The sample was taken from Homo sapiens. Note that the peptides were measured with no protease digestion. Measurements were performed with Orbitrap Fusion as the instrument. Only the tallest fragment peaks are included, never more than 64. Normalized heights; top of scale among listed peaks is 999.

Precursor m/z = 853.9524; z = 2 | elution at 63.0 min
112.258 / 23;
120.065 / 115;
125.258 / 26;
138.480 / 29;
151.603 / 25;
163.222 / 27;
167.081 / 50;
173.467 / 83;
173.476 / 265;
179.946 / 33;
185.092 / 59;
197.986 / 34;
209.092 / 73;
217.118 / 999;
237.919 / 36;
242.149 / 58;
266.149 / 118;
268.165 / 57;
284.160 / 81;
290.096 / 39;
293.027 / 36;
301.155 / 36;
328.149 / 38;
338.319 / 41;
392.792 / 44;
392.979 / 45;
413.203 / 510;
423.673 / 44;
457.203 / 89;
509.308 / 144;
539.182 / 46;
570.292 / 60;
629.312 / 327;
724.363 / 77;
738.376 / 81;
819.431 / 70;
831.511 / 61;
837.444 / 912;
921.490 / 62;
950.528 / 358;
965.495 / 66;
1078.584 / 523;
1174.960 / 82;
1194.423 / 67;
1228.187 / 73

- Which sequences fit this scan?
  LPGSSQPAVLQPSVEPT [confident, 99%]

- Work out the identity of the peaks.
  120.065 → y1
217.118 → y2
629.312 → y6
268.165 → b3
570.292 → b6
738.376 → b8
837.444 → b9
950.528 → b10
1078.584 → b11
328.149 → y3-H2O
819.431 → b9-H2O
167.081 → internal PS-H2O
185.092 → internal PS
242.149 → internal LQ
266.149 → internal PSV-H2O
284.160 → internal PSV
413.203 → internal PSVE
457.203 → internal PGSSQ
509.308 → internal PAVLQ

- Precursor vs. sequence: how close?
  With a calculated m/z of 853.9516, the error comes to +0.9 ppm.

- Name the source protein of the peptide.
  Secretory carrier-associated membrane protein 2 (SCAMP2, O15127), residues 54 to 70.

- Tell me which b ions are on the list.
  b3, b6, b8, b9, b10 and b11.

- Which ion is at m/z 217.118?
  What appears at m/z 217.118 is y2, namely the last 2 residues (PT), charge 1+.